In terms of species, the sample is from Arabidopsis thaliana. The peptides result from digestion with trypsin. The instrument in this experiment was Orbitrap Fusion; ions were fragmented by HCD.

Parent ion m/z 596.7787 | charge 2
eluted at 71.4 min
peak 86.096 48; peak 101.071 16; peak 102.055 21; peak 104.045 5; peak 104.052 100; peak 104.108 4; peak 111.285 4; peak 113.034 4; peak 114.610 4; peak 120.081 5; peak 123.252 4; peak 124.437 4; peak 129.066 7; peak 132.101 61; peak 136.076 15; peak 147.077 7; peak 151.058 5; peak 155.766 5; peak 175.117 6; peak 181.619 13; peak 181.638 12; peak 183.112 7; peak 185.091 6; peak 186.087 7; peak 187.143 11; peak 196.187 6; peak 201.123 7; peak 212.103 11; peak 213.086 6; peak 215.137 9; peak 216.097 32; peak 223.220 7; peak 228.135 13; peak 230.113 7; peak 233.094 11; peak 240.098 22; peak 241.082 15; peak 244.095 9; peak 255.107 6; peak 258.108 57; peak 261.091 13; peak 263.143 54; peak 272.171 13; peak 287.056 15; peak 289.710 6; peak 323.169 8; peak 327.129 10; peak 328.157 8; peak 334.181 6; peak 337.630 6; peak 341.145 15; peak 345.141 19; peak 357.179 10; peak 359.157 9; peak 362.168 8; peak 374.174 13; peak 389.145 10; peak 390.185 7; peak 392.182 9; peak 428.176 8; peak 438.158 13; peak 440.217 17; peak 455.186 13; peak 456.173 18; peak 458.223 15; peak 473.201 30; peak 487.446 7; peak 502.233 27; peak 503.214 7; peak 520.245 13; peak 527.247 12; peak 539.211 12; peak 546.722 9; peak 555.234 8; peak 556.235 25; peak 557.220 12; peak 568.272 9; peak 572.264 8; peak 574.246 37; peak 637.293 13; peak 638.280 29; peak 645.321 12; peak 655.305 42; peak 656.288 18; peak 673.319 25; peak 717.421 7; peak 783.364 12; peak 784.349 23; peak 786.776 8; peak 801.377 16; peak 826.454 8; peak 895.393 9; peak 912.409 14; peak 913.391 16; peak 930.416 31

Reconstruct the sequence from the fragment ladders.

Precursor neutral mass is 1191.543 Da (m/z 596.7787, charge state 2+).

Beginning at water plus a proton (19.018), read the y ions from the C-terminus:
y1 132.101: +113.083 = L/I
y2 263.143: +131.042 = M
y3 392.182: +129.039 = E
y4 520.245: +128.063 = Q
From the end of the y ladder to the whole peptide (MH+): 672.31 = a stretch that the mass alone does not identify

The b ladder begins at 1.007 (a proton) and is read from the N-terminus:
b2 216.097: +215.090 = possibly N + T, or Q + S (order not shown)
b3 345.141: +129.044 = E
b4 473.201: +128.060 = Q
b5 574.246: +101.045 = T
b6 673.319: +99.073 = V
b7 801.377: +128.058 = Q
b8 930.416: +129.039 = E
Last b ion to whole peptide (MH+, less water): 244.12 = possibly F + P, or L/I + M (order not shown)

These steps get as far as {215.090}EQTVQEML, leaving the gaps open. L = Leu or Ile.

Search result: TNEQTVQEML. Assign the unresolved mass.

- TN: calculated 215.091, observed 215.090
The peptide's calculated mass is 1191.544 Da.

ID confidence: confident, 99%
Assigned peaks: 86.096 = imm L/I | 101.071 = imm Q | 102.055 = imm E | 104.052 = imm M | 132.101 = y1 | 183.112 = int. TV-H2O | 201.123 = int. TV | 212.103 = int. QT-H2O | 216.097 = b2 | 228.135 = int. VQ | 230.113 = int. QT | 233.094 = int. EM-CO | 240.098 = int. EQ-H2O | 244.095 = int. NE | 258.108 = int. EQ | 261.091 = int. EM | 263.143 = y2 | 327.129 = b3-H2O | 341.145 = int. EQT-H2O | 345.141 = b3 | 357.179 = int. VQE | 359.157 = int. EQT | 374.174 = y3-H2O | 392.182 = y3 | 455.186 = b4-H2O | 456.173 = b4-NH3 | 458.223 = int. EQTV | 473.201 = b4 | 502.233 = y4-H2O | 503.214 = y4-NH3 | 520.245 = y4 | 556.235 = b5-H2O | 557.220 = b5-NH3 | 574.246 = b5 | 645.321 = a6 | 655.305 = b6-H2O | 656.288 = b6-NH3 | 673.319 = b6 | 783.364 = b7-H2O | 784.349 = b7-NH3 | 801.377 = b7 | 912.409 = b8-H2O | 913.391 = b8-NH3 | 930.416 = b8